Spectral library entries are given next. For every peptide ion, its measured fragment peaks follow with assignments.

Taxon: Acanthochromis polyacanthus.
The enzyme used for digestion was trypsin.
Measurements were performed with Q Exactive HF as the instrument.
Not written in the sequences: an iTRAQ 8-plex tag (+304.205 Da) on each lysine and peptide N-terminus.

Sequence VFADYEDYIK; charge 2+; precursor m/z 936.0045
1) [136.076,212] immonium Y
2) [139.087,255]
3) [141.091,77]
4) [141.103,176]
5) [143.100,412]
6) [145.110,371]
7) [147.108,255]
8) [149.116,241]
9) [157.097,99]
10) [161.110,134]
11) [165.117,68]
12) [188.109,93]
13) [201.183,974]
14) [203.184,153]
15) [205.190,359]
16) [219.193,570]
17) [221.194,106]
18) [223.200,199]
19) [305.209,367] cleaved tag
20) [376.285,181] a(1)
21) [403.277,70]
22) [404.278,999] b(1)
23) [451.316,667] y(1)
24) [453.342,68]
25) [523.352,79] a(2)
26) [533.296,80]
27) [551.347,251] b(2)
28) [564.399,142] y(2)
29) [622.384,143] b(3)
30) [727.463,213] y(3)
31) [737.411,349] b(4)
32) [842.497,66] y(4)
33) [900.473,88] b(5)
34) [1029.520,58] b(6)
35) [1134.592,79] y(6)
36) [1144.542,269] b(7)
37) [1307.609,145] b(8)
38) [1420.693,65] b(9)
39) [1467.724,105] y(9)
40) [1566.795,216]
P(correct): 0.99

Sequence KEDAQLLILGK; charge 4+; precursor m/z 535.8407
1) [101.071,82] immonium Q
2) [102.055,73] immonium E
3) [110.072,625]
4) [136.076,116]
5) [139.087,154]
6) [141.103,132]
7) [143.100,262]
8) [145.109,242]
9) [147.107,180]
10) [149.117,176]
11) [153.108,97]
12) [157.097,83]
13) [160.087,126]
14) [161.110,151]
15) [163.098,108]
16) [165.118,79]
17) [169.134,84]
18) [175.119,155]
19) [199.181,112]
20) [201.183,729]
21) [203.183,102]
22) [205.190,295]
23) [219.194,573]
24) [223.201,263]
25) [242.096,77]
26) [278.179,85]
27) [305.209,234] cleaved tag
28) [323.221,101]
29) [418.295,180]
30) [434.252,103]
31) [451.315,433] y(1)
32) [491.293,136] b(3)²⁺
33) [508.337,999] y(2)
34) [555.350,95]
35) [571.313,71]
36) [590.840,359] b(5)²⁺
37) [621.421,405] y(3)
38) [647.383,226] b(6)²⁺
39) [703.923,82] b(7)²⁺
40) [734.511,112] y(4)
P(correct): 0.99

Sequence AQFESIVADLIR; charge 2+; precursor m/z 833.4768
1) [139.087,212]
2) [141.103,168]
3) [143.100,312]
4) [145.110,301]
5) [147.108,240]
6) [149.116,246]
7) [161.110,117]
8) [175.119,819] y(1)
9) [201.183,712]
10) [203.183,101]
11) [205.190,289]
12) [219.194,442]
13) [223.200,132]
14) [271.176,98] y(2)-NH3
15) [304.269,57]
16) [305.210,204] cleaved tag
17) [348.251,126] a(1)
18) [375.239,62]
19) [376.247,986] b(1)
20) [401.287,999] y(3)
21) [504.306,385] b(2)
22) [516.313,98] y(4)
23) [587.352,91] y(5)
24) [651.374,118] b(3)
25) [686.424,179] y(6)
26) [780.417,125] b(4)
27) [867.449,94] b(5)
28) [886.534,270] y(8)
29) [980.531,128] b(6)
30) [1015.573,192] y(9)
31) [1162.640,280] y(10)
32) [1265.658,173] b(9)
33) [1272.690,93] y(11)-H2O
34) [1273.671,104] y(11)-NH3
35) [1290.712,271] y(11)
36) [1361.745,832]
37) [1363.733,132]
38) [1447.742,98]
39) [1448.743,114]
40) [1521.842,155]
P(correct): 0.99

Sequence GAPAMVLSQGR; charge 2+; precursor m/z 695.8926
1) [112.087,44] immonium R-NH3
2) [139.086,114]
3) [141.102,148] internal-AP-CO
4) [143.100,111]
5) [145.109,150]
6) [147.108,127]
7) [149.116,122]
8) [161.110,61]
9) [169.097,40] internal-AP
10) [175.119,274] y(1)
11) [201.183,399]
12) [203.182,51]
13) [205.189,210]
14) [216.096,43] internal-SQ
15) [219.194,241]
16) [223.200,108]
17) [362.232,852] b(1)
18) [399.209,38]
19) [405.273,391] a(2)
20) [433.269,610] b(2)
21) [447.232,62] y(4)
22) [560.319,41] y(5)
23) [601.358,48] b(4)
24) [659.379,58] y(6)
25) [732.393,181] b(5)
26) [790.419,40] y(7)
27) [831.462,165] b(6)
28) [958.514,692] y(9)
29) [960.501,38]
30) [1029.546,148] y(10)
31) [1030.562,40]
32) [1086.324,54]
33) [1086.569,999]
34) [1088.565,157]
35) [1168.577,59]
36) [1172.590,162]
37) [1242.669,92]
38) [1243.653,54]
39) [1246.665,142]
40) [1250.665,46]
P(correct): 0.99